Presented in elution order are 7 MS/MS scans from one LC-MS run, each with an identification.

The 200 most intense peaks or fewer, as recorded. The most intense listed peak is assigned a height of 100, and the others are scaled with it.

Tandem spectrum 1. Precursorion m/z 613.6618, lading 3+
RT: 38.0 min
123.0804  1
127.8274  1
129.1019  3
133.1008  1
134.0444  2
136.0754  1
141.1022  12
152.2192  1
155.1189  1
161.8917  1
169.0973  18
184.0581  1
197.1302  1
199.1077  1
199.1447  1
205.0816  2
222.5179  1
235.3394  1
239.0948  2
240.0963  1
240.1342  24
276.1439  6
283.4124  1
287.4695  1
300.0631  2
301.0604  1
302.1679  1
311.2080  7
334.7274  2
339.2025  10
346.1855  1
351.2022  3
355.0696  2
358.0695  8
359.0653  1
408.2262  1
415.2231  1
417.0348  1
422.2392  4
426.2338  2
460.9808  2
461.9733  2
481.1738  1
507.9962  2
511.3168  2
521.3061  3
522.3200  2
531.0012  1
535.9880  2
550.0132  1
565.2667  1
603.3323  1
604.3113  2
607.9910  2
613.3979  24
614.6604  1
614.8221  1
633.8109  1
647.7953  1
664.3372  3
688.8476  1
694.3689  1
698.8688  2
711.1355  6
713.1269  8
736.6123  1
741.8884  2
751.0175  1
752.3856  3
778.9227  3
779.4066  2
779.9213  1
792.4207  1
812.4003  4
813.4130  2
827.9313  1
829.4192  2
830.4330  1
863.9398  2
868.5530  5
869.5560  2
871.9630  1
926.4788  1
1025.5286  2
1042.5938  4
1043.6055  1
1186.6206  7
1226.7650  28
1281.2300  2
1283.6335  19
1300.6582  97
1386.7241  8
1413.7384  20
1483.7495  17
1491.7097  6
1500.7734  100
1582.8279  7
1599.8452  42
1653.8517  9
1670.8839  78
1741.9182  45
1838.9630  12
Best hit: PAAVSLPTSSVPETRGRN
ID confidence: 99%
Assignments: y14 at 1500.77 | y12 at 1300.66 | y16 at 1670.88 | y17 at 1741.92 | y15 at 1599.85 | b3 at 240.13 | y13 at 1413.74 | y12-NH3 at 1283.63 | b2 at 169.10 | y14-NH3 at 1483.75 | precursor at 1838.96 | a2 at 141.10 | b4 at 339.20 | y16-NH3 at 1653.85 | y15-NH3 at 1582.83 | a4 at 311.21 | y7-NH3 at 812.40 | b6-H2O at 521.31 | y13-NH3^2+ at 698.87 | b5 at 426.23 | precursor-NH3^3+ at 607.99 | y14-H2O^2+ at 741.89 | y7 at 829.42 | y3 at 346.19 | y5 at 603.33 | b5-H2O at 408.23 | PT internal at 199.11 | y5^2+ at 302.17 | VP internal at 197.13

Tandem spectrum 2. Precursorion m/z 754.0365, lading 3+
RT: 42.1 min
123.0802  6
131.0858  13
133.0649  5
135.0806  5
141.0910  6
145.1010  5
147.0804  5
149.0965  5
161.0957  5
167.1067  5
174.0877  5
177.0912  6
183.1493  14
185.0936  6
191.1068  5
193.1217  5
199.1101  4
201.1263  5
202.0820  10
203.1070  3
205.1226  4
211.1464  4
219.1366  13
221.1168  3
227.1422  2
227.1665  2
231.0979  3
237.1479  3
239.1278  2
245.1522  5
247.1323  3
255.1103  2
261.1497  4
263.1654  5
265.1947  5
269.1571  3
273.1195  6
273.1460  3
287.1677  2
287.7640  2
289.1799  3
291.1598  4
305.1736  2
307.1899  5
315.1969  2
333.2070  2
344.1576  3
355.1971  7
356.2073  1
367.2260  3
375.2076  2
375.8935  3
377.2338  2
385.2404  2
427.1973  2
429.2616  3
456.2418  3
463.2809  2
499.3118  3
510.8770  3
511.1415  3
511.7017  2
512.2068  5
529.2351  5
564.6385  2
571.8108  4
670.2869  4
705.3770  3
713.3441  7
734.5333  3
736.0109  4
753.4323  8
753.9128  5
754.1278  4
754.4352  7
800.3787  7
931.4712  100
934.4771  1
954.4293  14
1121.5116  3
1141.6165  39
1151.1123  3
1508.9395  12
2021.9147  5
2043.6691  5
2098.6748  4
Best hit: NSAANASATTTEPLPEKTQESL
ID confidence: 90%
Assignments: y8 at 931.47 | y10 at 1141.62 | y2 at 219.14 | b2 at 202.08 | PEKTQE internal at 713.34 | PEK internal at 355.20 | b3 at 273.12 | a2 at 174.09 | b6-NH3 at 512.21 | b6 at 529.24 | y2-H2O at 201.13 | b8-NH3 at 670.29 | b4 at 344.16 | y6 at 705.38 | TE internal at 231.10 | PEKT internal at 456.24 | b3-H2O at 255.11

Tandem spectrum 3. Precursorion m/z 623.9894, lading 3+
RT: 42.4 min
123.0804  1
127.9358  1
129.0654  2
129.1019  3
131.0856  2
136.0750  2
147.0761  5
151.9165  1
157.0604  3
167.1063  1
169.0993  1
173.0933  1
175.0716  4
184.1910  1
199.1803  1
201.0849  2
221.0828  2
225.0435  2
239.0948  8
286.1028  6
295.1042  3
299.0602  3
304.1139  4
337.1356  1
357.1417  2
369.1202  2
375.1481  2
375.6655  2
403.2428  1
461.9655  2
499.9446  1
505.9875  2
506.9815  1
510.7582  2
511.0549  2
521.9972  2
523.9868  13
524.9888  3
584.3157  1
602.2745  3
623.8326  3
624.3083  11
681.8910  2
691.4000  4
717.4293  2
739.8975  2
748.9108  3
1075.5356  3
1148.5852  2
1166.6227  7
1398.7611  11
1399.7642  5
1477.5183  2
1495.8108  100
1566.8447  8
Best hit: SSEAPPLINEDVKRTVD
ID confidence: 90%
Assignments: y13 at 1495.81 | y12 at 1398.76 | y14 at 1566.84 | b3-H2O at 286.10 | y12 M+1 at 1399.76 | a2 at 147.08 | b2 at 175.07 | b3 at 304.11 | b2-H2O at 157.06 | y9 at 1075.54 | y13-NH3^2+ at 739.90 | b4 at 375.15 | b4-H2O at 357.14 | y6 at 717.43 | EA internal at 201.08 | EA-CO internal at 173.09

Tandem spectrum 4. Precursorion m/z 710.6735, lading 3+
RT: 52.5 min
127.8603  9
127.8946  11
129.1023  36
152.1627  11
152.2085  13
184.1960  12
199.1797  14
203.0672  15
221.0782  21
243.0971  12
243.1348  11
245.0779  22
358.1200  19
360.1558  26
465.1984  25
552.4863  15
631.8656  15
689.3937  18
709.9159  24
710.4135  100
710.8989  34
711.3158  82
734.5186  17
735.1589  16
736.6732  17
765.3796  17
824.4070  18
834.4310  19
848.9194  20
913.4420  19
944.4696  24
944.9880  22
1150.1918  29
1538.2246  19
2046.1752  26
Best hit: (+42.01)-AEDMETKIKNYKTAPFDS
ID confidence: 90%
Assignments: PFD internal at 360.16 | y4 at 465.20 | y16^2+ at 944.47 | y2 at 221.08 | b3 at 358.12 | b14-H2O^2+ at 824.41 | y7 at 765.38 | y2-H2O at 203.07 | b2 at 243.10

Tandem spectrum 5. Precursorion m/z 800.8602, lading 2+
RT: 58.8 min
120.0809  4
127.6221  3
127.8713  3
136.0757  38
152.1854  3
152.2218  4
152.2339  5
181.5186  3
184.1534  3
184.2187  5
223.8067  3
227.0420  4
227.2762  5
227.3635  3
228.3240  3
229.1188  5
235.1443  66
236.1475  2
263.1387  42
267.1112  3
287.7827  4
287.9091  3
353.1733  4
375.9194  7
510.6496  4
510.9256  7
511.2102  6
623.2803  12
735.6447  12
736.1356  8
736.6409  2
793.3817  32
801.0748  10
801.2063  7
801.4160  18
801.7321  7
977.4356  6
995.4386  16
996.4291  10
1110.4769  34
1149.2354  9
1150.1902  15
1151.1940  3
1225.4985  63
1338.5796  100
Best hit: YVLDDSDGLGREFD
ID confidence: 90%
Assignments: y12 at 1338.58 | a2 at 235.14 | y11 at 1225.50 | b2 at 263.14 | Imm-Y at 136.08 | y10 at 1110.48 | y7 at 793.38 | y9 at 995.44 | y5 at 623.28 | y9-H2O at 977.44 | LD internal at 229.12 | Imm-F at 120.08 | a2 M+1 at 236.15

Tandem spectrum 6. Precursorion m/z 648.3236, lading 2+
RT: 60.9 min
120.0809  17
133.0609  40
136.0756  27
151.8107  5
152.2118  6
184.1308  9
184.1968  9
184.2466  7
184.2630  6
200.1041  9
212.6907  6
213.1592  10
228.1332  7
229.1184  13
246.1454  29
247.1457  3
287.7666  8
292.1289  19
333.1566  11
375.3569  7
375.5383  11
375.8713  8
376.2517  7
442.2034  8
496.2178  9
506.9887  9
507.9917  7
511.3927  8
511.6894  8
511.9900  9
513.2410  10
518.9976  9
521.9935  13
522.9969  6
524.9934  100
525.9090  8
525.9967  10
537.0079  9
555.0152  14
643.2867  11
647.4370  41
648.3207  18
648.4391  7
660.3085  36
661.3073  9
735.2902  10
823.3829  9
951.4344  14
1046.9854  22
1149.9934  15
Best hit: AQQNAFYQVLN
ID confidence: 99%
Assignments: y1 at 133.06 | b6 at 660.31 | y2 at 246.15 | Imm-Y at 136.08 | precursor^2+ at 648.32 | Imm-F at 120.08 | b8 at 951.43 | y2-NH3 at 229.12 | NAF internal at 333.16 | b6-NH3 at 643.29 | b5 at 513.24 | b6 M+1 at 661.31 | b7 at 823.38 | b5-NH3 at 496.22 | b2 at 200.10 | b4 at 442.20 | y2-H2O at 228.13

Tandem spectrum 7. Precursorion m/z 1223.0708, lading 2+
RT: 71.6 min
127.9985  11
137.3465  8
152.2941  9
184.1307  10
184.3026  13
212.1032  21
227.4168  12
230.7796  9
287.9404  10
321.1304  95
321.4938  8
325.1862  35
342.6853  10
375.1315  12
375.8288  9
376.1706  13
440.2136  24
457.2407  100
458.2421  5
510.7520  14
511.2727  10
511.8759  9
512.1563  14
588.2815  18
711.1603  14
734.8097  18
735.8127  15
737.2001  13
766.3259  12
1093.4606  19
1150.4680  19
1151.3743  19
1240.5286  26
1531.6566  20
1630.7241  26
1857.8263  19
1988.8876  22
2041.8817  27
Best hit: AQHDEAQQNAFYQVLNMPNLN
ID confidence: 90%
Assignments: y4 at 457.24 | PNL internal at 325.19 | b14 at 1630.72 | b11 at 1240.53 | y4-NH3 at 440.21 | b17 at 1988.89 | b13 at 1531.66 | b16 at 1857.83 | b10 at 1093.46 | y5 at 588.28 | b13^2+ at 766.33 | VLNM internal at 458.24

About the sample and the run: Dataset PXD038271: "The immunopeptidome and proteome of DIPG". The sample analysed here came from Homo sapiens. Cell pellets lysed in IGEPAL buffer; serial immunoaffinity capture (BB7.2 then W6/32); acid elution, 5 kDa filter, C18 desalting, iRT spike; nanoLC-MS/MS on Q Exactive Plus, DDA, HCD. Prep note: protease digestion skipped.